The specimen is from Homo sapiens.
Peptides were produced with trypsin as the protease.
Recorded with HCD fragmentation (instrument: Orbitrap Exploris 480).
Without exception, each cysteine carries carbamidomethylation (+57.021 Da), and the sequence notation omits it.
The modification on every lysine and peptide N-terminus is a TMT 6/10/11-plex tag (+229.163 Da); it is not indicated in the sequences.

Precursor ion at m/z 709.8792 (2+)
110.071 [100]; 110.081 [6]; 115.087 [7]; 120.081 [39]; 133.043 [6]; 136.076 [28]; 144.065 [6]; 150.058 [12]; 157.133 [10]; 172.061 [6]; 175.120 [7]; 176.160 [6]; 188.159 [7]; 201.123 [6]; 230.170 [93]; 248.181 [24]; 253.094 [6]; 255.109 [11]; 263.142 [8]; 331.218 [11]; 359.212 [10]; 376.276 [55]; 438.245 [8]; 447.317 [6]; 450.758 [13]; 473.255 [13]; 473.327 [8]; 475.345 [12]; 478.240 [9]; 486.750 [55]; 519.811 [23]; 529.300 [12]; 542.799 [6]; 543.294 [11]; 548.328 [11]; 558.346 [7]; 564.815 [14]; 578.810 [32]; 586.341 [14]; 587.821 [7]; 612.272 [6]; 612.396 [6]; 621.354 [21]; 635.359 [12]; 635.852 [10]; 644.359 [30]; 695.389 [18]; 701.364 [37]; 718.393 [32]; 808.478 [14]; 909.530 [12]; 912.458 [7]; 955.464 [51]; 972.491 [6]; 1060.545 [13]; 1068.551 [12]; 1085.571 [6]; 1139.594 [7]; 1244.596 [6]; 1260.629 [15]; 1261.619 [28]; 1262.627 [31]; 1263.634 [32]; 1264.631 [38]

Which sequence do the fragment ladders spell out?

The uncharged mass of the precursor at m/z 709.8792 (2+) is 1417.744 Da.

From a start of water plus a proton (19.018), the y ions read from the C-terminal end:
y1 150.058: +131.040 = M
y2 263.142: +113.084 = L/I
y? 718.393: +455.251 = a gap of unknown composition
y? 1060.545: +342.152 = a gap of unknown composition
MH+ exceeds the last y ion by 358.21, corresponding to E with the terminal +229.16

b fragments, read from the N-terminus, starting with one proton (1.007):
b1 359.212: +358.205 = E with the terminal +229.16
b2 473.255: +114.043 = N
b3 586.341: +113.086 = L/I
b4 701.364: +115.023 = D
b6 972.491: +271.127 = tentatively D + R, order unknown
b7 1085.571: +113.080 = L/I
Difference between MH+ less water and the last b ion: 315.17 = a gap of unknown composition

Joining the ladders at b 1085.571 and y 263.142: 71.05 = A

Together the steps give ENLD(271.127 Da)LALM, with each open stretch written as its mass. I and L are not distinguished.

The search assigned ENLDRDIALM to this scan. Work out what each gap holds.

271.127 = RD (calculated 271.128)
Its calculated mass is 1417.744 Da, and the precursor gives 1417.744.

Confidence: 99%
Matched peaks: y1 (150.058), whole tag (230.170), y2 (263.142), a1 (331.218), b1 (359.212), b2 (473.255), b6-17^2+ (478.240), b6^2+ (486.750), b7^2+ (543.294), a3 (558.346), b8^2+ (578.810), b3 (586.341), b9^2+ (635.359), b4 (701.364), y6 (718.393), b6-17 (955.464), b6 (972.491), y9 (1060.545), b7-17 (1068.551), b7 (1085.571), b8-17 (1139.594)